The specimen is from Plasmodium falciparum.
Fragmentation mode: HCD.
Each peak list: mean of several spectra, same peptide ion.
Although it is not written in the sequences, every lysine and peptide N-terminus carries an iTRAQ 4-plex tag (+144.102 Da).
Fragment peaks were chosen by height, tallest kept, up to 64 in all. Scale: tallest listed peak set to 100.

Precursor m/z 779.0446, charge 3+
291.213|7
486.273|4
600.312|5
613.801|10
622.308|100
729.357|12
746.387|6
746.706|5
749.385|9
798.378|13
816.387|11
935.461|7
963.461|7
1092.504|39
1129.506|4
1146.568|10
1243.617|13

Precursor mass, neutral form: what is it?
The calculation (m/z − 1.00728) × 3 returns 2334.112 Da.

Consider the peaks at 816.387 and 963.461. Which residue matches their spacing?
The gap amounts to 147.074; the matching residue is phenylalanine (F) at residue mass 147.068.

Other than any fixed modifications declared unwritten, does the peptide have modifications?
None.

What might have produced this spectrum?
NINNESFEPPNWNNTEK
Probability: 99%

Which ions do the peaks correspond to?
| m/z | ion |
|---|---|
| 291.213 | y1 |
| 486.273 | b3 |
| 600.312 | b4 |
| 613.801 | y9-NH3^2+ |
| 622.308 | y9^2+ |
| 729.357 | b5 |
| 749.385 | y5 |
| 798.378 | b6-H2O |
| 816.387 | b6 |
| 935.461 | y6 |
| 963.461 | b7 |
| 1092.504 | b8 |
| 1129.506 | y8-NH3 |
| 1146.568 | y8 |
| 1243.617 | y9 |

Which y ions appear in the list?
y1, y5, y6, y8 and y9.

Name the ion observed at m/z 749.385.
What appears at m/z 749.385 is y5, namely the last 5 residues (NNTEK), charge 1+.